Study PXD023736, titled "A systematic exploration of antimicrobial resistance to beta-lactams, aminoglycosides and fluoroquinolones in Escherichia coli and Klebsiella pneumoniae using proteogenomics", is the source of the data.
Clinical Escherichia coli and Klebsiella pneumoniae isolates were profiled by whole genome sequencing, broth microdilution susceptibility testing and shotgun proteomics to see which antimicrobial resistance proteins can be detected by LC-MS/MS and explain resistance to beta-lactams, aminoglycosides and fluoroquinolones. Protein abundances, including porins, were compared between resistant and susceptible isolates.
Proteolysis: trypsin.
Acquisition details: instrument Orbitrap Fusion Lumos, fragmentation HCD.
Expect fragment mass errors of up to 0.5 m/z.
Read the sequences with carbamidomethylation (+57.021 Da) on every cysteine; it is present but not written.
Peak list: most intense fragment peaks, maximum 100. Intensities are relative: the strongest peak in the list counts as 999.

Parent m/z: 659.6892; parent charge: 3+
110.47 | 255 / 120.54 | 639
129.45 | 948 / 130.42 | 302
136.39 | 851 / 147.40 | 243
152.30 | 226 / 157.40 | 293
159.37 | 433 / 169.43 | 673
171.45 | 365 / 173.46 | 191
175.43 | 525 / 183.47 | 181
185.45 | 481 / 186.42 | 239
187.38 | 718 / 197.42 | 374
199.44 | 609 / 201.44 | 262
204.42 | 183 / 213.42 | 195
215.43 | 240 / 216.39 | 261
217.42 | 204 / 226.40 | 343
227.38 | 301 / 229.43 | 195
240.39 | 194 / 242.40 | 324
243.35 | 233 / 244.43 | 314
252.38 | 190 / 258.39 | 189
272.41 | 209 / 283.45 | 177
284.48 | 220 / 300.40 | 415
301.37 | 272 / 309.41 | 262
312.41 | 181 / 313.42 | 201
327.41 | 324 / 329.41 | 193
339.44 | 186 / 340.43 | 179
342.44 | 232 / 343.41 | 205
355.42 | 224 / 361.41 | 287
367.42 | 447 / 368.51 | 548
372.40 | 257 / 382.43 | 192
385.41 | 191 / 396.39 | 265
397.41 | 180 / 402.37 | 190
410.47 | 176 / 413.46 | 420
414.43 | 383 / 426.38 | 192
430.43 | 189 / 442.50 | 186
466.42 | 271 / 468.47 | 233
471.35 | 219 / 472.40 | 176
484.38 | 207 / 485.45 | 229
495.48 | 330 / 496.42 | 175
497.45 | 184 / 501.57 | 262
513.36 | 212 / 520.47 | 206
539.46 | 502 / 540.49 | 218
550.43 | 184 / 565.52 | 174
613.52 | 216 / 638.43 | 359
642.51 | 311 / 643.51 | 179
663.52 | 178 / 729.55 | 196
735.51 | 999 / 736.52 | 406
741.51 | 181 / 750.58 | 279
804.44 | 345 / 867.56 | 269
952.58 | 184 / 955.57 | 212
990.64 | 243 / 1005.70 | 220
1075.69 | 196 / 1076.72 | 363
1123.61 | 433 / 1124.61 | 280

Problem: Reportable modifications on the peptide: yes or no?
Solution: No, none.

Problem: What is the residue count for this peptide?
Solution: A total of 18 residues.

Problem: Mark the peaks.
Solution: y1 175.43, y4 539.46, y5 638.43, y6 735.51, y6++ 368.51, y8 955.57, y10 1123.61, b3 342.44, b4 413.46, b6 613.52, b7 741.51, a2 199.44, imm(Y) 136.39, y6 isotope 736.52, y10 isotope 1124.61

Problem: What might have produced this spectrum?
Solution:
  LIDALSQLPAGYPVYSNR, near certain, 99%

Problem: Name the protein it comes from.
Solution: 2-succinyl-5-enolpyruvyl-6-hydroxy-3-cyclohexene-1-carboxylate synthase (menD, Q8XDX8), residues 396 to 413.